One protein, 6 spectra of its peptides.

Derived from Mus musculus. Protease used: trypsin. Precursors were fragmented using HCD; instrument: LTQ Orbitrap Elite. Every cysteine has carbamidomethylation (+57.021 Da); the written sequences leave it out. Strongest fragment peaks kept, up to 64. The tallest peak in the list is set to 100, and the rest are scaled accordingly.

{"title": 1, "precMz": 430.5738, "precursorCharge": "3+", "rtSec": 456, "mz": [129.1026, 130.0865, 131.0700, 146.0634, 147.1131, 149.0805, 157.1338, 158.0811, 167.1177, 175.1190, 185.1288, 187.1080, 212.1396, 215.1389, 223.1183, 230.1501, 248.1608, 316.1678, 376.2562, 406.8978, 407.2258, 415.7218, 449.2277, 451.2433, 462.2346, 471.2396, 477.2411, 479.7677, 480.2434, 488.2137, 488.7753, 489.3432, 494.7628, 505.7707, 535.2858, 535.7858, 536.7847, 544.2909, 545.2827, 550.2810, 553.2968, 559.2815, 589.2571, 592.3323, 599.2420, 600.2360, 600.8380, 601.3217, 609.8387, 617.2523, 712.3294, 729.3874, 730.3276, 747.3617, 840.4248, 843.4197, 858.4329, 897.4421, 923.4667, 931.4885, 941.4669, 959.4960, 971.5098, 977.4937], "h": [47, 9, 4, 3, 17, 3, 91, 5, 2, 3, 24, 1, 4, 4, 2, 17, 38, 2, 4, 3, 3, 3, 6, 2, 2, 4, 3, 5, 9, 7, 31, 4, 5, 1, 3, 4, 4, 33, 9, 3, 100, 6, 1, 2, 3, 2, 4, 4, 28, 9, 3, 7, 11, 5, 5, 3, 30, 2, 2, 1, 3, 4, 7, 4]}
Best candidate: ALESRDELKTK
Reliability: 99%
Runners-up: none found
Annotation: {"y9²⁺": 553.2968, "a2": 157.1338, "y1-H2O": 129.1026, "y2": 248.1608, "y9-H2O²⁺": 544.2909, "y8²⁺": 488.7753, "y10²⁺": 609.8387, "b2": 185.1288, "y2-H2O": 230.1501, "y1": 147.1131, "y1-NH3": 130.0865, "int. ESRD": 488.2137, "y8-H2O²⁺": 479.7677, "y10-NH3²⁺": 601.3217, "y3": 376.2562, "y4": 489.3432, "y10-H2O²⁺": 600.8380, "y10³⁺": 406.8978, "b2-H2O": 167.1177}

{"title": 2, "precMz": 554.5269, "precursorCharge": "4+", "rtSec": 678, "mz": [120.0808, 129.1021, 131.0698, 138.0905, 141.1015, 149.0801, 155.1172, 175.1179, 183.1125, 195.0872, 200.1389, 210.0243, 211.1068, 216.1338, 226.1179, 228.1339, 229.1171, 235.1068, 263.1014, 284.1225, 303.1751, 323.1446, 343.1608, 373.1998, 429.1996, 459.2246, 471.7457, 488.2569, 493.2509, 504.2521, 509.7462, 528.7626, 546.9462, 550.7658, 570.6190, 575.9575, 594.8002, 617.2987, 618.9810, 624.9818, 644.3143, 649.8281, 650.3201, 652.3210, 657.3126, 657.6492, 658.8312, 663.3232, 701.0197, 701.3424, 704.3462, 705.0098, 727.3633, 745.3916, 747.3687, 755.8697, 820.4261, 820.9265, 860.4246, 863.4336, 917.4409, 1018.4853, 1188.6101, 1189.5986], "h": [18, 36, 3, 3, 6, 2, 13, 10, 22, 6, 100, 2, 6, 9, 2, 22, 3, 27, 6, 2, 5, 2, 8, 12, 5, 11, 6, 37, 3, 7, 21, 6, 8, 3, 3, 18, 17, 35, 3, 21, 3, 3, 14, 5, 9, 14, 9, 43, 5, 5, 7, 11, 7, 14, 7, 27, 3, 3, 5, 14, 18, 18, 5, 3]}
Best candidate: NLDFSKGHQGITGDKEGQQR
Reliability: 99%
Runners-up: none found
Annotation: {"a2": 200.1389, "y18³⁺": 663.3232, "y4": 488.2569, "y5": 617.2987, "y14²⁺": 755.8697, "int. FS": 235.1068, "b2": 228.1339, "y9²⁺": 509.7462, "y17³⁺": 624.9818, "y16³⁺": 575.9575, "y8": 917.4409, "y9": 1018.4853, "imm(F)": 120.0808, "y11²⁺": 594.8002, "y6": 745.3916, "y16²⁺": 863.4336, "y12-NH3²⁺": 650.3201, "y6²⁺": 373.1998, "y8²⁺": 459.2246, "y1": 175.1179, "int. SK": 216.1338, "y12²⁺": 658.8312, "b3": 343.1608, "y15³⁺": 546.9462, "y14³⁺": 504.2521, "y13²⁺": 727.3633, "b2-NH3": 211.1068, "int. DF": 263.1014, "int. GH": 195.0872, "y19³⁺": 701.0197, "y7": 860.4246, "y2": 303.1751, "b12²⁺": 649.8281, "int. LD": 229.1171, "int. GHQ": 323.1446}

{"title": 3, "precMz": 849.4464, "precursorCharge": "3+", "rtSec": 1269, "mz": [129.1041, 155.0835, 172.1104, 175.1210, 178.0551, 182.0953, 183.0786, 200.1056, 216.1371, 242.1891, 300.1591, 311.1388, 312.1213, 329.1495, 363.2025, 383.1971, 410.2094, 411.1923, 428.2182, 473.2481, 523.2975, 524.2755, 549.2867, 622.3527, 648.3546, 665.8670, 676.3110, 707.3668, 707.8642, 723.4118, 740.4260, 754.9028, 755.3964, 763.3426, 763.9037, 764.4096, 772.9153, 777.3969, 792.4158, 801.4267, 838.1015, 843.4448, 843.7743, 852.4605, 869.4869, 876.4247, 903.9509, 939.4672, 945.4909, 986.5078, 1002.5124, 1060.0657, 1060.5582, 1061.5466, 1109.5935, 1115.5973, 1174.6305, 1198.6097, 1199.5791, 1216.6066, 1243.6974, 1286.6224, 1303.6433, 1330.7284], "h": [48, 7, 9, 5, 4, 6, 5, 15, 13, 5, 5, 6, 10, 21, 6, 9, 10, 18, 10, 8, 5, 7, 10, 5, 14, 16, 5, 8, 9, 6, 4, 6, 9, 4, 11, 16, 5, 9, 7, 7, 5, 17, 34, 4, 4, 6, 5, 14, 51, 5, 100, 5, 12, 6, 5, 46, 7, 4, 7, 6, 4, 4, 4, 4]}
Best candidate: QAEVLKAEMTDSKLGPAEVWTSR
Reliability: 90%
Runners-up: none found
Annotation: {"y9": 1002.5124, "y8": 945.4909, "y10": 1115.5973, "prec-NH3³⁺": 843.7743, "b3": 329.1495, "b4-NH3": 411.1923, "prec-H2O³⁺": 843.4448, "b14-NH3²⁺": 764.4096, "y12²⁺": 665.8670, "b2": 200.1056, "y5": 648.3546, "y17²⁺": 939.4672, "int. SK": 216.1371, "y19²⁺+i": 1060.5582, "b14-H2O²⁺": 763.9037, "y4": 549.2867, "b4-H2O": 410.2094, "b3-NH3": 312.1213, "b4": 428.2182, "a2": 172.1104, "y6": 777.3969, "b13-NH3²⁺": 707.8642, "b13-H2O²⁺": 707.3668, "y8²⁺": 473.2481, "b5-NH3": 524.2755, "b15-H2O²⁺": 792.4158, "b15²⁺": 801.4267, "int. GP": 155.0835, "b11-NH3": 1199.5791, "b7-NH3": 723.4118, "y3": 363.2025, "b2-H2O": 182.0953, "b11": 1216.6066, "b3-H2O": 311.1388, "y19²⁺": 1060.0657, "y20²⁺": 1109.5935, "y11²⁺": 622.3527, "b14²⁺": 772.9153, "y1": 175.1210, "int. LK": 242.1891, "b2-NH3": 183.0786, "b5-H2O": 523.2975, "y16²⁺": 903.9509, "int. AEV": 300.1591, "y11": 1243.6974, "b8-NH3": 852.4605, "b8": 869.4869, "y12": 1330.7284, "b12": 1303.6433, "b12-NH3": 1286.6224}

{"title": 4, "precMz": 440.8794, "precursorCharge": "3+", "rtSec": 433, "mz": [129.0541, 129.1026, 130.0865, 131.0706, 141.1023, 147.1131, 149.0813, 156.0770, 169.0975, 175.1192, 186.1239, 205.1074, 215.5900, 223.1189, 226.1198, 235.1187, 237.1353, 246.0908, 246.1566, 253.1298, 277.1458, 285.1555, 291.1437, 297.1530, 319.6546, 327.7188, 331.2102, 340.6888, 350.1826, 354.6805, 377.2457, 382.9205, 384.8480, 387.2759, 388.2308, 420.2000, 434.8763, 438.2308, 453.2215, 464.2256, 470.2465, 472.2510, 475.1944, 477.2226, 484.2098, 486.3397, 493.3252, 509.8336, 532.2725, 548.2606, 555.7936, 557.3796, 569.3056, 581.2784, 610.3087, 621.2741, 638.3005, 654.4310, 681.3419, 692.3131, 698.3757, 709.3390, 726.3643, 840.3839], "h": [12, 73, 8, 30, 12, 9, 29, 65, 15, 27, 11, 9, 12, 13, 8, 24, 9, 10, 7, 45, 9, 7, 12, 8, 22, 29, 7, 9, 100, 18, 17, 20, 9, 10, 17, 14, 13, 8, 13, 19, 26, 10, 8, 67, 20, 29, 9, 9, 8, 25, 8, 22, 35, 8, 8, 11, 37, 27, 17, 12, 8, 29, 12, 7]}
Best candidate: QQRGQGAMNPPH
Reliability: 99%
Runners-up: none found
Annotation: {"y3": 350.1826, "b9-H2O²⁺": 477.2226, "y1": 156.0770, "y2": 253.1298, "b6-NH3": 638.3005, "b7-NH3": 709.3390, "b4": 470.2465, "y2-H2O": 235.1187, "b6-NH3²⁺": 319.6546, "y4": 464.2256, "b7-H2O²⁺": 354.6805, "b8-H2O²⁺": 420.2000, "prec-H2O³⁺": 434.8763, "b4-NH3": 453.2215, "b5-NH3²⁺": 291.1437, "b7": 726.3643, "int. MN": 246.0908, "b5-NH3": 581.2784, "b8-NH3": 840.3839}

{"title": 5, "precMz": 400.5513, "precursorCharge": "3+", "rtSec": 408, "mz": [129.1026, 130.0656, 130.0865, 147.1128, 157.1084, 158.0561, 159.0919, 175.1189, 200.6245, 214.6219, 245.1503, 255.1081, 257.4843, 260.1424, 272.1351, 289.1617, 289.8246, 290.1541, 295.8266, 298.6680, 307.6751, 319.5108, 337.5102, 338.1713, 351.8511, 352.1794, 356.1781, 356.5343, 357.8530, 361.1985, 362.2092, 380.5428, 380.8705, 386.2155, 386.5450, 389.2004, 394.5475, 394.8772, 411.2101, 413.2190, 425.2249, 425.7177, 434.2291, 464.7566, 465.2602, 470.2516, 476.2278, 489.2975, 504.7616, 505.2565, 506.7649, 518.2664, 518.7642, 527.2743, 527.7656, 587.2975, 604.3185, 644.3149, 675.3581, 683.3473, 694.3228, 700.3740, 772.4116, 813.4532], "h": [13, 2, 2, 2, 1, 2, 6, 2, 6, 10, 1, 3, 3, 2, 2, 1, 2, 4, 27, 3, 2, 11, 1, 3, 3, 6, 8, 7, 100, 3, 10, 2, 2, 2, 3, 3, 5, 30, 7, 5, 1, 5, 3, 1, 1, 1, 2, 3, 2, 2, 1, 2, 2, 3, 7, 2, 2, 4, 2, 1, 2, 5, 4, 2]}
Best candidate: DRRPADRWK
Reliability: 99%
Runners-up: none found
Annotation: {"prec-NH3³⁺": 394.8772, "y1-H2O": 129.1026, "b3²⁺": 214.6219, "y8³⁺": 362.2092, "b6²⁺": 356.1781, "b3-NH3": 411.2101, "imm(W)": 159.0919, "b7-NH3²⁺": 425.7177, "prec-H2O³⁺": 394.5475, "y6": 772.4116, "b5-NH3²⁺": 290.1541, "b8²⁺": 527.2743, "b7²⁺": 434.2291, "y3": 489.2975, "b2-NH3": 255.1081, "b5²⁺": 298.6680, "b8-NH3²⁺": 518.7642, "y1-NH3": 130.0865, "y4-NH3": 587.2975, "y4": 604.3185, "y1": 147.1128, "b6-NH3": 694.3228, "y5": 675.3581, "b8-H2O²⁺": 518.2664, "b2": 272.1351, "y3²⁺": 245.1503, "y7²⁺+i": 465.2602, "y7²⁺": 464.7566, "b7-H2O²⁺": 425.2249}

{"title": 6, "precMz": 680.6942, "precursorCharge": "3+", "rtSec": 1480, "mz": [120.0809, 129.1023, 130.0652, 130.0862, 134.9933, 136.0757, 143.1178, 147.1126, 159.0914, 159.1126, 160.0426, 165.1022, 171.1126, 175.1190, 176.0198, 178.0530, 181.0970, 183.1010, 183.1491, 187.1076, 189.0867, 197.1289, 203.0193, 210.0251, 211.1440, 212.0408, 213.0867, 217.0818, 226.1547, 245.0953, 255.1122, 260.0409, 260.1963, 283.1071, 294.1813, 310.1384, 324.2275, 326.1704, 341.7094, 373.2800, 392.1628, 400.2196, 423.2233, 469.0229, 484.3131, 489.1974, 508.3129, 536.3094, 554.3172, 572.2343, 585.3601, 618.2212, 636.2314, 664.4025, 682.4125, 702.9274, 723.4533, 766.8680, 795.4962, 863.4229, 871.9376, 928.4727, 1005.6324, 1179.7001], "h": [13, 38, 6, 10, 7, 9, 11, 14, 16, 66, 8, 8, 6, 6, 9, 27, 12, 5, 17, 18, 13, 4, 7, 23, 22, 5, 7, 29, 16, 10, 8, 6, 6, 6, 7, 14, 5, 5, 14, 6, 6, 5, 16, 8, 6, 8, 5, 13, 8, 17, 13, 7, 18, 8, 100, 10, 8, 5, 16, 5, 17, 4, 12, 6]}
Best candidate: M[+15.9949]PFEDPKSSPLLPPDLLK
Reliability: 99%
Runners-up: none found
Annotation: {"y6": 682.4125, "y1-H2O": 129.1023, "b5": 636.2314, "b5-CH4SO": 572.2343, "y7": 795.4962, "int. LPPD": 423.2233, "y6²⁺": 341.7094, "y1": 147.1126, "int. PPD": 310.1384, "int. PPDLL": 536.3094, "y5": 585.3601, "imm(F)": 120.0809, "y9": 1005.6324, "b2-CH4SO": 181.0970, "y13²⁺": 702.9274, "b2": 245.0953, "y1-NH3": 130.0862, "y6-H2O": 664.4025, "int. PFED": 489.1974, "b5-H2O": 618.2212, "y3": 373.2800, "y11": 1179.7001, "b3": 392.1628, "y2": 260.1963, "int. PDL": 326.1704, "int. PLL": 324.2275, "int. PKSS": 400.2196}

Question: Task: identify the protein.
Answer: Nonsense-mediated mRNA decay factor SMG7 (Smg7, Q5RJH6).

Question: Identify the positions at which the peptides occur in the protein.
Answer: QAEVLKAEMTDSKLGPAEVWTSR (11-33), ALESRDELKTK (233-243), NLDFSKGHQGITGDKEGQQR (432-451), MPFEDPKSSPLLPPDLLK (862-879), DRRPADRWK (1040-1048), QQRGQGAMNPPH (1127-1138).

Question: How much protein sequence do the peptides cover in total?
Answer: 8% of the sequence (93 out of 1138 residues).